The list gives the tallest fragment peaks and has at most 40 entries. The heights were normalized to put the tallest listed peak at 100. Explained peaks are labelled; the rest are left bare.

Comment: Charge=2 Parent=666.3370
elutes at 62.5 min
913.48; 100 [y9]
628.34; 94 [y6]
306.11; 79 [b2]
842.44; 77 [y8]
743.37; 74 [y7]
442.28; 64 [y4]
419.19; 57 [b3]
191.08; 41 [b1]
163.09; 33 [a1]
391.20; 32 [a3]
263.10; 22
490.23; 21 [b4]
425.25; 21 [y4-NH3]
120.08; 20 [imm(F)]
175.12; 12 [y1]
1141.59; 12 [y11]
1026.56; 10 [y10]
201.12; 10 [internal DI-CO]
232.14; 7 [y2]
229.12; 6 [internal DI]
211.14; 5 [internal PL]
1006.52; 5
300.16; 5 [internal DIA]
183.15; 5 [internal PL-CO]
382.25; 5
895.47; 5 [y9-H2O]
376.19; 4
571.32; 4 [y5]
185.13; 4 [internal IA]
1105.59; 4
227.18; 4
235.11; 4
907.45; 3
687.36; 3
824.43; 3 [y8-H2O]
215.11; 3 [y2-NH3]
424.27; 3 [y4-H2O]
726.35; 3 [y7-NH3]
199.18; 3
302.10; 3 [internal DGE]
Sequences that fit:
1) [Carbamyl]-FDIAVDGEPLGR, 0.99
Mods: carbamylation on the N-terminus; Monoisotopic mass: 1330.6517 Da; Error: +5.8 ppm; Bond coverage: 10 of 11; Protein: Peptidyl-prolyl cis-trans isomerase A (PPIA, P62937); Location: 8-19; Species: Homo sapiens; Observed mass: 1330.659 Da; Order not shown by the fragments: P9-L10

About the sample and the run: Source organism: Homo sapiens. The sample: clinical group: histologically normal; time: adult; material: heart; extract: basic reversed-phase peptide fractionation; method: basic reversed-phase fractionation, LTQ Orbitrap Velos; fraction: 14. The peptide ions were fragmented by HCD.